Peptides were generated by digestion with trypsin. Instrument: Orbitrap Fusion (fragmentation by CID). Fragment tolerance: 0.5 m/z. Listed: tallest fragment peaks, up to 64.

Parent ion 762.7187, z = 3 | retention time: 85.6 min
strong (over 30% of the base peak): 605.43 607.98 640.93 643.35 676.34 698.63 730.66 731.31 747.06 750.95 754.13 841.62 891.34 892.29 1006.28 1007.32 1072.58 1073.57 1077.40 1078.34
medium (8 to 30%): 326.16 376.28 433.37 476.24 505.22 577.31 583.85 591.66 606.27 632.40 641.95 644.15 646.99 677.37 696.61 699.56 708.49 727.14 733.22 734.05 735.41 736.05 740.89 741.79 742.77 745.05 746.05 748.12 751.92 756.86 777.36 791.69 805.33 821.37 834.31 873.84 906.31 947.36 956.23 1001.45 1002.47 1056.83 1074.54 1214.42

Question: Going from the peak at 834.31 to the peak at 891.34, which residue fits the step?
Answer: Peak-to-peak difference 57.03; matches glycine (G), residue mass 57.02.

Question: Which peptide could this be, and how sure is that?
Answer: (tmt)-FTVVPVEAHADGGGDETAER, 0.90

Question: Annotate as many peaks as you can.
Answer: y4 at 476.24, y7 at 777.36, y8 at 834.31, y9 at 891.34, y10 at 1006.28, y11 at 1077.40, y12 at 1214.42, y12(2+) at 607.98, y13(2+) at 643.35, b3 at 577.31, b4 at 676.34, b7 at 1001.45, b8 at 1072.58, b10(2+) at 640.93, b11(2+) at 698.63, b12(2+) at 727.14, b15(2+) at 841.62, b9(2+) or y5 at 605.43, parent-18(3+) at 756.86, b4 13C at 677.37, y9 13C at 892.29, y10 13C at 1007.32, b8 13C at 1073.57, y11 13C at 1078.34

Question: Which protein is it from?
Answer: Solute carrier family 12 member 7 (SLC12A7, Q9Y666), residues 5 to 24.

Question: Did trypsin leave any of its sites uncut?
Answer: No, none.